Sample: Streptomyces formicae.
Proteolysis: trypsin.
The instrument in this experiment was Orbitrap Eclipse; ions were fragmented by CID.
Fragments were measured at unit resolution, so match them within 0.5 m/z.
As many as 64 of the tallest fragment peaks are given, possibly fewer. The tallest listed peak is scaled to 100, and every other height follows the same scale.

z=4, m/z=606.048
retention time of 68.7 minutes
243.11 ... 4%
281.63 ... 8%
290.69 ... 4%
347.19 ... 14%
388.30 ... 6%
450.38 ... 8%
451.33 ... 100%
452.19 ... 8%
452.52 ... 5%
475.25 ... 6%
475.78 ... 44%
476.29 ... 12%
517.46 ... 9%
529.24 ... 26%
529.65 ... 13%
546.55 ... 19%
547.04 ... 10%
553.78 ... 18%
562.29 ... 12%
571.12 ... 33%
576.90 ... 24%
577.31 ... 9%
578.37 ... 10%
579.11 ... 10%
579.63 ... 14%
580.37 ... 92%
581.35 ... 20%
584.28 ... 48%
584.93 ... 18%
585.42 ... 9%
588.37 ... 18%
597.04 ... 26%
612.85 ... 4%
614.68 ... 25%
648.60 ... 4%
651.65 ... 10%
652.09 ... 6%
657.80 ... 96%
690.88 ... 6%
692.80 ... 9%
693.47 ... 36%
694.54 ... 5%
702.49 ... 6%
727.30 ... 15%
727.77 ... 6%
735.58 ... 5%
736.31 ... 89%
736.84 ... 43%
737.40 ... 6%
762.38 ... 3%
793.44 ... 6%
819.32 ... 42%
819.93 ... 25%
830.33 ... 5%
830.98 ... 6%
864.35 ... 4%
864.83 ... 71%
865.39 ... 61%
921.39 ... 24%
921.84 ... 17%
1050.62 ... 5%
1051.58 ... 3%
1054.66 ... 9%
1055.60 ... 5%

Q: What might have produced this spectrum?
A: (tmtpro)-FETHFEEC(cam)SPC(cam)LEK(tmtpro)
How sure: 0.99

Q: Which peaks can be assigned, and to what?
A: 451.33 [y1] | 580.37 [y2] | 290.69 [y2(2+)] | 693.47 [y3] | 347.19 [y3(2+)] | 475.78 [y5(2+)] | 819.32 [b4] | 612.85 [b7(2+)] | 692.80 [b8(2+)] | 736.31 [b9(2+)] | 864.83 [b11(2+)] | 921.84 [b12(2+)] | 562.29 [y2-18] | 727.30 [b9-18(2+)] | 694.54 [y3 isotope]

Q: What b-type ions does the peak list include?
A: b4, b7, b8, b9, b11 and b12.

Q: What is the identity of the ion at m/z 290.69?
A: That peak, m/z 290.69, is y2(2+): the last 2 residues (EK), charge 2+.

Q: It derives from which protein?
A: Mycothiol system anti-sigma-R factor (J4032_06510, A0ABY3WHS1), residues 34 to 47 (other genes whose proteins hold it: 1).